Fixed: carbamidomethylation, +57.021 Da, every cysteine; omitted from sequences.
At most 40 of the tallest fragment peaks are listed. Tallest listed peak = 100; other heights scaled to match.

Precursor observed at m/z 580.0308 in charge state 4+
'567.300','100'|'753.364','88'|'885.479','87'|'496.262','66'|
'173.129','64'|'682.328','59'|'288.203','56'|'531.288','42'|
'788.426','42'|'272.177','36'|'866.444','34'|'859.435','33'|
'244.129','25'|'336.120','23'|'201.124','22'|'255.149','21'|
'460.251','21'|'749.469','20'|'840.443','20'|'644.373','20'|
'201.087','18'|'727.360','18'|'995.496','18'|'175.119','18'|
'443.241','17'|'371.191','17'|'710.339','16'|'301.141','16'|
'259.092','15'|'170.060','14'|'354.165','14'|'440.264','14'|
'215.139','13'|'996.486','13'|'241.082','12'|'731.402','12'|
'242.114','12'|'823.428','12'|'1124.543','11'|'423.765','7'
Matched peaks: 175.119 y1, 496.262 y4, 567.300 y5, 682.328 y6, 753.364 y7, 866.444 y8, 995.496 y9, 1124.543 y10, 201.124 b2, 173.129 a2, 201.087 internal AE, 241.082 internal EE-H2O, 259.092 internal EE, 336.120 internal YGD, 371.191 internal LADA
Suggested sequence: SLYGDLDSALSAEELADAPHSR
Reliability: 90%
Monoisotopic mass: 2316.0870 Da
Backbone bonds with an ion: 9 of 21
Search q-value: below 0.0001
Source protein: Microtubule cross-linking factor 2 (MTCL2, O94964)
Stretches of unproven order: S1-L2, Y3-A12, P19-S21

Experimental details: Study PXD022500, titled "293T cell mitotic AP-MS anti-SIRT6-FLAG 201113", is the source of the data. organism=Homo sapiens. Peptides were produced with trypsin as the protease. Instrument used: Q Exactive HF. Fragmentation used: HCD.